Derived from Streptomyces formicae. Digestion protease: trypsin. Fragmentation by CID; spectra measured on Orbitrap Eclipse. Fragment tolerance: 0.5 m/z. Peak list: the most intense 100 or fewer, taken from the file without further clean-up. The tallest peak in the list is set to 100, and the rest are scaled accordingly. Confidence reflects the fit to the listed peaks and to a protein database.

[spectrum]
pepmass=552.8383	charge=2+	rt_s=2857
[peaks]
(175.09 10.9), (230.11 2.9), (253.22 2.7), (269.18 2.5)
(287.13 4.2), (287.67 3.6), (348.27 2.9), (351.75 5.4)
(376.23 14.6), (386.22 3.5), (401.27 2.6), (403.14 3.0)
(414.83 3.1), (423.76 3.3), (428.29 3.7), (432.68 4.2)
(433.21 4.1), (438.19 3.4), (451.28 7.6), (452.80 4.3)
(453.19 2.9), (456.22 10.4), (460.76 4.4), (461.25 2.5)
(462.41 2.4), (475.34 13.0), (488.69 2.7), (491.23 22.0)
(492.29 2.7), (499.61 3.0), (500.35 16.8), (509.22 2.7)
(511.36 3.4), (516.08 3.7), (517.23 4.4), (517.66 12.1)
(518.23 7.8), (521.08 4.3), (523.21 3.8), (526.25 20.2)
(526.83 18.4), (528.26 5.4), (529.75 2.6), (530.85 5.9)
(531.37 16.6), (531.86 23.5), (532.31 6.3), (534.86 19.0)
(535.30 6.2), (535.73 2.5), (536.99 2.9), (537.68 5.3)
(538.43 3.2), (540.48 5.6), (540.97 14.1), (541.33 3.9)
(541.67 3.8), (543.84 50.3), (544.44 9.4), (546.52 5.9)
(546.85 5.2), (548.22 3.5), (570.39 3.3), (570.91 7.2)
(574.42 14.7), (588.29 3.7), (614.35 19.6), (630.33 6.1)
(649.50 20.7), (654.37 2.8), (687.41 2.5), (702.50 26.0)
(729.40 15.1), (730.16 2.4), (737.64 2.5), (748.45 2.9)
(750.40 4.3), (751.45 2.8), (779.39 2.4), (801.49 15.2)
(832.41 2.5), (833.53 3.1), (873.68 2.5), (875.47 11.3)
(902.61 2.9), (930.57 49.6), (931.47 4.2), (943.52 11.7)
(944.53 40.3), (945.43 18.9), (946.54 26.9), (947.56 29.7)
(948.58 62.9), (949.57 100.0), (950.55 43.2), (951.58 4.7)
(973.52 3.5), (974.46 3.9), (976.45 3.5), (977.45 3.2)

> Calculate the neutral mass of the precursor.
Neutral mass = 2 × (m/z − 1.00728) = 1103.662 Da.

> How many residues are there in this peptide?
Its length is 7 residues.

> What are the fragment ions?
- 175.09: y1
- 287.13: y2-NH3
- 348.27: a1
- 376.23: b1
- 386.22: y3-NH3
- 475.34: b2
- 531.37: y4
- 543.84: p-H2O++
- 574.42: b3
- 630.33: y5
- 702.50: b4
- 729.40: y6
- 801.49: b5
- 930.57: b6
- 931.47: b6 isotope

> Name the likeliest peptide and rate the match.
[+304.2071]-AVVQVER (confidence 98%)